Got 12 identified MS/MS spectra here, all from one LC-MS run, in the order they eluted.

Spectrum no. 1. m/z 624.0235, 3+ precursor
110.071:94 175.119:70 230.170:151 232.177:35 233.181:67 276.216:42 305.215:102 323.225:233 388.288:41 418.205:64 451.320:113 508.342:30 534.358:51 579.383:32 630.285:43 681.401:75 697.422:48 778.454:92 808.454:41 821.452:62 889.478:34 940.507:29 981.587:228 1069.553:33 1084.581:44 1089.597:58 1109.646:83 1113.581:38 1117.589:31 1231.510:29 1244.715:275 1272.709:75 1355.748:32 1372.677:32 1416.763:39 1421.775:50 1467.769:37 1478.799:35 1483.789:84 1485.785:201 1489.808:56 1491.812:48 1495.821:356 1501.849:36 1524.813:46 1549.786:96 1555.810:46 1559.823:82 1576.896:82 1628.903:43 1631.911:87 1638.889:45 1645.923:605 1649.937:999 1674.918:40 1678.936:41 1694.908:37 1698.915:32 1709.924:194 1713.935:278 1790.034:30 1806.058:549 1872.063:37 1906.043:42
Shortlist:
1) (tmtpro)-K(tmtpro)EDQYM(ox)K(tmtpro) [90%]
Ions assigned: cleaved tag at 305.215 | y1+ at 451.320 | y2-CH4SO+ at 534.358 | y3-CH4SO+ at 697.422 | y4+ at 889.478 | y5-CH4SO+ at 940.507 | b3+ at 981.587 | y6-CH4SO+ at 1069.553 | b4+ at 1109.646 | a5+ at 1244.715 | b5+ at 1272.709 | b6-CH4SO+ at 1355.748

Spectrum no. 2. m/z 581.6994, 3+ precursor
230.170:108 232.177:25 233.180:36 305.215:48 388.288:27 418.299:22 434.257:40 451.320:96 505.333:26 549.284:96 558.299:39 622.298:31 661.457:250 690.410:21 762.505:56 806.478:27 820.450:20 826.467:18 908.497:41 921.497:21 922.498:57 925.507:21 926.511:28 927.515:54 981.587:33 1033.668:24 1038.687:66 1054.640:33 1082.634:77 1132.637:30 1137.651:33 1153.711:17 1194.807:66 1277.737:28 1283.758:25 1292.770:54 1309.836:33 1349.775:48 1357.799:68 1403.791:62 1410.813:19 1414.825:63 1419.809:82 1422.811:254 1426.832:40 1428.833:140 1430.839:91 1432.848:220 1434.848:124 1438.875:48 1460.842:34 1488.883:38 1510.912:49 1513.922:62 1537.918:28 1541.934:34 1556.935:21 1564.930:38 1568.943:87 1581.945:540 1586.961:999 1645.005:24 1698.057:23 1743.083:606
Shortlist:
1) (tmtpro)-EDK(tmtpro)TPLK(tmtpro) [90%]
Ions assigned: cleaved tag at 305.215 | b1+ at 434.257 | y1+ at 451.320 | b2+ at 549.284 | y3+ at 661.457 | y4+ at 762.505 | b3+ at 981.587 | a4+ at 1054.640 | b4+ at 1082.634 | y5+ at 1194.807 | b6+ at 1292.770 | y6+ at 1309.836 | precursor+ at 1743.083

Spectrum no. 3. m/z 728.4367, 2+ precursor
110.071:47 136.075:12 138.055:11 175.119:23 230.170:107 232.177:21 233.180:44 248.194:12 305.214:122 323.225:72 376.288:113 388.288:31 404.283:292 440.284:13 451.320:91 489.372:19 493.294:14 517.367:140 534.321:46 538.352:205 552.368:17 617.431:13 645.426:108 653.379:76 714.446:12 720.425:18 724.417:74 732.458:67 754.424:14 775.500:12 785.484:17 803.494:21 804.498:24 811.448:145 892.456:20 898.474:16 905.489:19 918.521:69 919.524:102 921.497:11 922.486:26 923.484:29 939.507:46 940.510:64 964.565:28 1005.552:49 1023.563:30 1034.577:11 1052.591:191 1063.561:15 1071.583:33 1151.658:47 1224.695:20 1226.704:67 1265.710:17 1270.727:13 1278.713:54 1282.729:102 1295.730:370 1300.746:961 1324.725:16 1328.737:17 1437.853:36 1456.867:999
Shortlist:
1) (tmtpro)-VIQSADSK(tmtpro) [99%]
Ions assigned: cleaved tag at 305.214 | a1+ at 376.288 | b1+ at 404.283 | y1+ at 451.320 | a2+ at 489.372 | b2+ at 517.367 | y2+ at 538.352 | a3+ at 617.431 | b3+ at 645.426 | y3+ at 653.379 | b4-H2O+ at 714.446 | y4+ at 724.417 | b4+ at 732.458 | a5+ at 775.500 | b5-H2O+ at 785.484 | b5+ at 803.494 | y5+ at 811.448 | b6+ at 918.521 | y6-H2O+ at 921.497 | y6-NH3+ at 922.486 | y6-NH3+ M+1 at 923.484 | y6+ at 939.507 | b7+ at 1005.552 | y7-H2O+ at 1034.577 | y7+ at 1052.591

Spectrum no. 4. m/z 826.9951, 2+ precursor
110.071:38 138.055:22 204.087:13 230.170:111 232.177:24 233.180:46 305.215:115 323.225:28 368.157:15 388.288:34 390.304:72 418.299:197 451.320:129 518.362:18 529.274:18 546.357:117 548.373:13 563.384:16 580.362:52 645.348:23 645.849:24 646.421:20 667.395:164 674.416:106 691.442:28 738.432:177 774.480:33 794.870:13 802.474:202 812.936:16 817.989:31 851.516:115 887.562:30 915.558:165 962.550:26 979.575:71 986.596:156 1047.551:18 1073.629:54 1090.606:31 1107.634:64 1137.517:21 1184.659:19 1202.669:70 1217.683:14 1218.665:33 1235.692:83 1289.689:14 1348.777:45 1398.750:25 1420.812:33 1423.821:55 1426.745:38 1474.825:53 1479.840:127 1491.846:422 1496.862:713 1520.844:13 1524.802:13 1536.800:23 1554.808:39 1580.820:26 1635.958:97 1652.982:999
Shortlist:
1) (tmtpro)-LQQQLASEK(tmtpro) [99%]
Ions assigned: cleaved tag at 305.215 | a1+ at 390.304 | b1+ at 418.299 | y1+ at 451.320 | a2+ at 518.362 | b2+ at 546.357 | y2+ at 580.362 | a3+ at 646.421 | y3+ at 667.395 | b3+ at 674.416 | y4+ at 738.432 | a4+ at 774.480 | b4+ at 802.474 | precursor-H2O++ at 817.989 | y5+ at 851.516 | a5+ at 887.562 | b5+ at 915.558 | y6-NH3+ at 962.550 | y6+ at 979.575 | b6+ at 986.596 | b7+ at 1073.629 | y7-NH3+ at 1090.606 | y7+ at 1107.634 | b8-H2O+ at 1184.659 | b8+ at 1202.669 | y8-H2O+ at 1217.683 | y8-NH3+ at 1218.665 | y8+ at 1235.692 | precursor+ at 1652.982

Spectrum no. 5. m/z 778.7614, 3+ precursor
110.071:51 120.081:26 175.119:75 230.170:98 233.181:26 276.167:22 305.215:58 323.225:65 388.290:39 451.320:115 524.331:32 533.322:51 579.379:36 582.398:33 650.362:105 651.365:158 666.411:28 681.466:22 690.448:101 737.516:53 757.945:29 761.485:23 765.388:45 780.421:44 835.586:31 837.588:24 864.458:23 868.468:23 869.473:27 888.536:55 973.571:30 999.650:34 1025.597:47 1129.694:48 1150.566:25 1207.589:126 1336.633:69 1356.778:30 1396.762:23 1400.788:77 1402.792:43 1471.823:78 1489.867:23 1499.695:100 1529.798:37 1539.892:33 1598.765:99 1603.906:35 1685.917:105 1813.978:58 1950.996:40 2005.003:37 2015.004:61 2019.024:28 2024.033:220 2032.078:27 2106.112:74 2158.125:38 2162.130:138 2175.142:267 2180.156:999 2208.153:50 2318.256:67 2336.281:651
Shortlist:
1) (tmtpro)-K(tmtpro)VYEGGNNVDQFVTR [90%]
Ions assigned: F immonium at 120.081 | y1+ at 175.119 | y2+ at 276.167 | cleaved tag at 305.215 | y5+ at 650.362 | b1+ at 737.516 | y6+ at 765.388 | y7+ at 864.458 | b3+ at 999.650 | b7+ at 1356.778

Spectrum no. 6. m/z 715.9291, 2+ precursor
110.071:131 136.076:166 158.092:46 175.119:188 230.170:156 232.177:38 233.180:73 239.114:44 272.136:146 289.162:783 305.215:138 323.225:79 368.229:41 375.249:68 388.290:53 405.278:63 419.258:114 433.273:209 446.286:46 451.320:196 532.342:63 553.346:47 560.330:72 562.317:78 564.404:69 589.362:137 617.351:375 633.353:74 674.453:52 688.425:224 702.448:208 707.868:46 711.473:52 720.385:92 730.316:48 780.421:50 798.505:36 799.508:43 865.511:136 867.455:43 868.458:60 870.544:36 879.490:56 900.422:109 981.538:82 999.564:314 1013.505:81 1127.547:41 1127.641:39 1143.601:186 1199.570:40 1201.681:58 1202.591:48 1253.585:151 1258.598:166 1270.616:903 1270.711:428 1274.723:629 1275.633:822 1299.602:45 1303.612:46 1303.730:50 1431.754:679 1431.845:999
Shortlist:
1) (tmtpro)-QEASFLK(tmtpro) [90%]
Ions assigned: cleaved tag at 305.215 | a1+ at 405.278 | b1+ at 433.273 | y1+ at 451.320 | b2+ at 562.317 | y2+ at 564.404 | b3+ at 633.353 | y3+ at 711.473 | b4+ at 720.385 | y4+ at 798.505 | b5+ at 867.455

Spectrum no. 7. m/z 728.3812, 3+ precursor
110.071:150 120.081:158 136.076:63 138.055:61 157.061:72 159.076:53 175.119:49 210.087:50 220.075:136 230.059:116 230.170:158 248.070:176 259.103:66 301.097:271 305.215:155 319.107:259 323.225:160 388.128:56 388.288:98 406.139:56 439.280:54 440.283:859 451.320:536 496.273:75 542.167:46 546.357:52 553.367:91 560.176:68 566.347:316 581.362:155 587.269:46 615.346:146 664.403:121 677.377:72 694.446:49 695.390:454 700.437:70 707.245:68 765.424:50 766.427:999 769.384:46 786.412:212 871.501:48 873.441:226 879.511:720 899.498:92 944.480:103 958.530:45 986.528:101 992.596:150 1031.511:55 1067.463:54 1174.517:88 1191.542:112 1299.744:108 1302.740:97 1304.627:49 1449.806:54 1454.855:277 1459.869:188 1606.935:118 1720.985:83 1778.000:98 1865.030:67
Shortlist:
1) (tmtpro)-C(cam)SASGNFYILAEDK(tmtpro) [99%]
Ions assigned: F immonium at 120.081 | Y immonium at 136.076 | int(SGN) at 259.103 | cleaved tag at 305.215 | y1+ at 451.320 | y2+ at 566.347 | y3-H2O+ at 677.377 | y3+ at 695.390 | y4+ at 766.427 | y5+ at 879.511 | y6+ at 992.596 | b8-NH3+ at 1174.517 | b8+ at 1191.542 | b9+ at 1304.627

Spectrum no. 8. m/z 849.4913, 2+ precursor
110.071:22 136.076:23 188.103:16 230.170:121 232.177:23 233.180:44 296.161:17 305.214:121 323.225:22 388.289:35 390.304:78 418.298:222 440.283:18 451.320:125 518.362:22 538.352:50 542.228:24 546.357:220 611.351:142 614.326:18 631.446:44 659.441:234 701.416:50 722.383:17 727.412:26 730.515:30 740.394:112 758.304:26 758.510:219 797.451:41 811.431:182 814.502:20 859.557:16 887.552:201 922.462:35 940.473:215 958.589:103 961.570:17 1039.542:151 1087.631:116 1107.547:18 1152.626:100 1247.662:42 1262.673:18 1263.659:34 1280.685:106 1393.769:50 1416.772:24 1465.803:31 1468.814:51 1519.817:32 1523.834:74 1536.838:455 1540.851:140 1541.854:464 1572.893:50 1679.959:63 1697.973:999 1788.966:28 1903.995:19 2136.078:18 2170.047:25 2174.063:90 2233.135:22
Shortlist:
1) (tmtpro)-LQLVEAEC(cam)K(tmtpro) [99%]
Ions assigned: cleaved tag at 305.214 | a1+ at 390.304 | b1+ at 418.298 | y1+ at 451.320 | a2+ at 518.362 | b2+ at 546.357 | y2+ at 611.351 | a3+ at 631.446 | b3+ at 659.441 | y3-H2O+ at 722.383 | a4+ at 730.515 | y3+ at 740.394 | b4+ at 758.510 | y4+ at 811.431 | a5+ at 859.557 | b5+ at 887.552 | y5-H2O+ at 922.462 | y5+ at 940.473 | b6+ at 958.589 | y6+ at 1039.542 | b7+ at 1087.631 | y7+ at 1152.626 | b8+ at 1247.662 | y8-H2O+ at 1262.673 | y8-NH3+ at 1263.659 | y8+ at 1280.685 | precursor+ at 1697.973

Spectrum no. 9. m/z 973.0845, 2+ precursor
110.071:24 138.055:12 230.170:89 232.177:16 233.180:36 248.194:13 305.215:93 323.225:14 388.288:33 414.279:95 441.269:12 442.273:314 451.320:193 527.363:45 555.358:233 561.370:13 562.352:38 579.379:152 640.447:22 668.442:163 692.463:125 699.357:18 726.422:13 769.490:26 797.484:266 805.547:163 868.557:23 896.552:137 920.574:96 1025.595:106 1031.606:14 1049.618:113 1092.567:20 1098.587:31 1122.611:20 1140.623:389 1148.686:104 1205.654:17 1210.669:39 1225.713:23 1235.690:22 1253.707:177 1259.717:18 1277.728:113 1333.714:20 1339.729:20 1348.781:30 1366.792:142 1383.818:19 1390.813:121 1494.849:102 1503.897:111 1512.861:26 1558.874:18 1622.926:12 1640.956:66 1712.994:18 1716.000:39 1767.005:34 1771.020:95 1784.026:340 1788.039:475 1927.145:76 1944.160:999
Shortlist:
1) (tmtpro)-HLLEVEDLLQK(tmtpro) [99%]
Ions assigned: H immonium at 110.071 | cleaved tag at 305.215 | a1+ at 414.279 | b1+ at 442.273 | y1+ at 451.320 | a2+ at 527.363 | b2+ at 555.358 | y2-H2O+ at 561.370 | y2-NH3+ at 562.352 | y2+ at 579.379 | a3+ at 640.447 | b3+ at 668.442 | y3+ at 692.463 | a4+ at 769.490 | b4+ at 797.484 | y4+ at 805.547 | a5+ at 868.557 | b5+ at 896.552 | y5+ at 920.574 | b6+ at 1025.595 | y6-H2O+ at 1031.606 | y6+ at 1049.618 | b7-H2O+ at 1122.611 | b7+ at 1140.623 | y7+ at 1148.686 | a8+ at 1225.713 | b8-H2O+ at 1235.690 | b8+ at 1253.707 | y8-H2O+ at 1259.717 | y8+ at 1277.728 | b9-H2O+ at 1348.781 | b9+ at 1366.792 | y9+ at 1390.813 | b10+ at 1494.849 | y10+ at 1503.897

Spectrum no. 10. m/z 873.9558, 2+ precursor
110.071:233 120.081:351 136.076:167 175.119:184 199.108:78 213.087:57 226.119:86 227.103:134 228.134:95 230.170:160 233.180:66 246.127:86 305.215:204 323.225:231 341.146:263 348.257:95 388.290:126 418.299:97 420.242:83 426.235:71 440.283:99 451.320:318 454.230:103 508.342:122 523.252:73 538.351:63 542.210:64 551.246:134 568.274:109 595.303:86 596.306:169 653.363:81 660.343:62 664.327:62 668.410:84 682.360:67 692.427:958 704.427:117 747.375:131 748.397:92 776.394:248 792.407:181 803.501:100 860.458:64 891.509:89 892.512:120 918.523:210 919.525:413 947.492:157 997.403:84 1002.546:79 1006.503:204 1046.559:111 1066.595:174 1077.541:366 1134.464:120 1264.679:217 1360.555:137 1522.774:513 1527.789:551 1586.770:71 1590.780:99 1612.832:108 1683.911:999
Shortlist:
1) (tmtpro)-DSVGEPLYM(ox)LFR [90%]
Ions assigned: F immonium at 120.081 | Y immonium at 136.076 | y1+ at 175.119 | cleaved tag at 305.215 | b1+ at 420.242 | b5+ at 792.407 | y7-CH4SO+ at 891.509 | b7+ at 1002.546

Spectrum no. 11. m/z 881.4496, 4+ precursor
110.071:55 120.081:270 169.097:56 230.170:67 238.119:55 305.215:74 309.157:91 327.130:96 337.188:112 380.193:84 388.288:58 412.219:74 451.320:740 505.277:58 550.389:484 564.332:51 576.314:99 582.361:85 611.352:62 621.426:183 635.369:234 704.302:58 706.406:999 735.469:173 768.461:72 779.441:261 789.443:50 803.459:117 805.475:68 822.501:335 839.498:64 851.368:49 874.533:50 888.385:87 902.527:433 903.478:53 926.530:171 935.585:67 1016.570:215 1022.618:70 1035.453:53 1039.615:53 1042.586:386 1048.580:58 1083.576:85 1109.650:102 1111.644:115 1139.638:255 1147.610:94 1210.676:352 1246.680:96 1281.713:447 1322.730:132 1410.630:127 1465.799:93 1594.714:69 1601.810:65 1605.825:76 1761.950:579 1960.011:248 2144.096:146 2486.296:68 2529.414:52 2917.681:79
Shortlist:
1) (tmtpro)-QQDLNIMVLASSSTVVM(ox)QDESFPAC(cam)K(tmtpro) [90%]
Ions assigned: F immonium at 120.081 | cleaved tag at 305.215 | y1+ at 451.320 | y2+ at 611.352 | y4+ at 779.441 | b4+ at 789.443 | b5+ at 903.478 | b6+ at 1016.570 | b7+ at 1147.610 | b8+ at 1246.680

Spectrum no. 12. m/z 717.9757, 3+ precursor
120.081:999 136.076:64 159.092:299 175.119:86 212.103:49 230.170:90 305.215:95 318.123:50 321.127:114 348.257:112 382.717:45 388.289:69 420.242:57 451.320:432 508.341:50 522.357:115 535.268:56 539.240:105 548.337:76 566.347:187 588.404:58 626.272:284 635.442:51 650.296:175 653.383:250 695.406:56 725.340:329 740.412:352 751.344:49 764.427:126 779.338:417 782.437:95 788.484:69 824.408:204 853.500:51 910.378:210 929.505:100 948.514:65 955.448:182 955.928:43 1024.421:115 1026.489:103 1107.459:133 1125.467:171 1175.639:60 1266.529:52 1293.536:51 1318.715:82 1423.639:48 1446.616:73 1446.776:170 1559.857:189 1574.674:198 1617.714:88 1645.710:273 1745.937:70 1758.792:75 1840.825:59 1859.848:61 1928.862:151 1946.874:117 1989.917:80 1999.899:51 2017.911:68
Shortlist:
1) (ac)-MFFTC(cam)GPNEAMVVSGFC(cam)R [99%]
Ions assigned: F immonium at 120.081 | y1+ at 175.119 | y2-NH3+ at 318.123 | b2+ at 321.127 | y4+ at 539.240 | y5+ at 626.272 | y6+ at 725.340 | y7+ at 824.408 | y8+ at 955.448 | y9+ at 1026.489 | y13+ at 1423.639

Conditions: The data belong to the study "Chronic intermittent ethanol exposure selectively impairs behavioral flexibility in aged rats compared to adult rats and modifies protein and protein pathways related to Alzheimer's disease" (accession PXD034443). This one is from Rattus norvegicus. Conditions of this sample: material: hippocampus; time: young adult (8 weeks old at start); tmt mix: ethanol gavage and water gavage rats; fraction: 5. Digestion of the proteins employed trypsin. Tandem mass spectra were obtained on Q Exactive HF.